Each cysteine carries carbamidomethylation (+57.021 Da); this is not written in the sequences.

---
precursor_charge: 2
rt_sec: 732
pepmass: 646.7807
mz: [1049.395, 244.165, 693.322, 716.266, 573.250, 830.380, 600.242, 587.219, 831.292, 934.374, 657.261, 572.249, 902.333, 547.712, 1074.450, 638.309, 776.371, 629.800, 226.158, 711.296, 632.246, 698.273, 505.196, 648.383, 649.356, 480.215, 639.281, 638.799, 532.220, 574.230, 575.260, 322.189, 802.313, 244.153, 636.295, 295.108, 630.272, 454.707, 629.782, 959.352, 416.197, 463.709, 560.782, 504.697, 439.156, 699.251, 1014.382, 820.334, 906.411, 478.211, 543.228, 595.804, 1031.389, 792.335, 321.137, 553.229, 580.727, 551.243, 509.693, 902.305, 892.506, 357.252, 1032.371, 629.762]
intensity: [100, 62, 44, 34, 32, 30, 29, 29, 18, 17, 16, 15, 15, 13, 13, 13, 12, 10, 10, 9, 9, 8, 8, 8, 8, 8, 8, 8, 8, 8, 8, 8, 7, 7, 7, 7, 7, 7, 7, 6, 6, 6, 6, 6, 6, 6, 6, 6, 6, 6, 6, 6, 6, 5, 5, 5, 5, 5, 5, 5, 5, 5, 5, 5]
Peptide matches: {"FADEHGYNDPK": "firm"}
Elemental formula: C57H77N15O20
Precursor mass error: -0.1 ppm
Bonds covered: 9 of 10
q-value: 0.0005
Residues the ladder does not order: P10-K11
Fragment annotation: 226.158: y2-H2O, 244.165: y2, 439.156: int(DEHG), 480.215: y8^2, 572.249: a5, 573.250: y10^2, 600.242: b5, 636.295: y5, 657.261: b6, 693.322: y6, 792.335: a7, 802.313: b7-H2O, 820.334: b7, 830.380: y7, 934.374: b8, 1031.389: b9-H2O, 1032.371: b9-NH3, 1049.395: b9, 1074.450: y9

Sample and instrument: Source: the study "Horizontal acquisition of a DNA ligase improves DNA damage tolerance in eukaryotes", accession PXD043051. Sample source (organism): Adineta vaga. Recorded for this sample: material: whole animal soluble protein extract. The protein sample was treated with trypsin for digestion. The instrument in this experiment was timsTOF Pro.